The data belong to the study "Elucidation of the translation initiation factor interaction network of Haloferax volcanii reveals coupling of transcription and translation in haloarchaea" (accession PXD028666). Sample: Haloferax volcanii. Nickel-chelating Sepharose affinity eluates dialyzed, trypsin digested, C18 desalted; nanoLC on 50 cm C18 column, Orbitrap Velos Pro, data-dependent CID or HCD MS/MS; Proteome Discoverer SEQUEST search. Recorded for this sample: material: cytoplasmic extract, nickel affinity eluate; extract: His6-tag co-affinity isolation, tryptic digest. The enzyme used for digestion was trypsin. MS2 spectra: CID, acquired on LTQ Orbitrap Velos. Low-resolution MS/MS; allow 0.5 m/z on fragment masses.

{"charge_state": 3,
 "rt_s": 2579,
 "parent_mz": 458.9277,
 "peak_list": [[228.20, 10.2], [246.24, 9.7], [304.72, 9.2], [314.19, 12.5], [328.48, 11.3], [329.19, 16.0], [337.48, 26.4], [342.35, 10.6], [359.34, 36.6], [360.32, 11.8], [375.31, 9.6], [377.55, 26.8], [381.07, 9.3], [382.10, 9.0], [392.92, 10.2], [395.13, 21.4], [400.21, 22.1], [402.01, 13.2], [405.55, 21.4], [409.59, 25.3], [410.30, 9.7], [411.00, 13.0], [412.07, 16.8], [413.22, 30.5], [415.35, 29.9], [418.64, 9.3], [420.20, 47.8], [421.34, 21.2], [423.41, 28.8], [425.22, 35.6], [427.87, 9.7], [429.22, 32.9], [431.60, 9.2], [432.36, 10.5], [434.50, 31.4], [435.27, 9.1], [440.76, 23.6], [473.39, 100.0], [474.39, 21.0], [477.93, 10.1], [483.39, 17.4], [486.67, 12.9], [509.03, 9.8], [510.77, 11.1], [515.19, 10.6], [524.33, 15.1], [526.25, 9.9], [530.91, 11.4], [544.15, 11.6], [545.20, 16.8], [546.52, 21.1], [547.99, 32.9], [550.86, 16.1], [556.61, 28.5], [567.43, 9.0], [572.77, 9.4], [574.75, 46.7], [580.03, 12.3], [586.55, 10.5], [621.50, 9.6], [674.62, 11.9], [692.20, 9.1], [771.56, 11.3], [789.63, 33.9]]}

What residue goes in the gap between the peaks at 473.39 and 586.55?
Measured gap 113.16 versus residue mass 113.08: a match to leucine or isoleucine (L/I).

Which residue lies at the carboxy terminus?
Arginine [R].

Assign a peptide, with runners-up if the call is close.
GGIGKSTTSINLAR, confident

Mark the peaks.
mz,ion
228.20,b(3) or y(2)-H2O
246.24,y(2)
359.34,y(3)
360.32,y(3) 13C
413.22,b(5)
473.39,y(4)
474.39,y(4) 13C
509.03,b(11)^2+
574.75,y(11)^2+
586.55,y(5)
789.63,b(9)

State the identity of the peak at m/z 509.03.
The ion observed at m/z 509.03 is b(11)^2+. It represents the first 11 residues (GGIGKSTTSIN), charge 2+.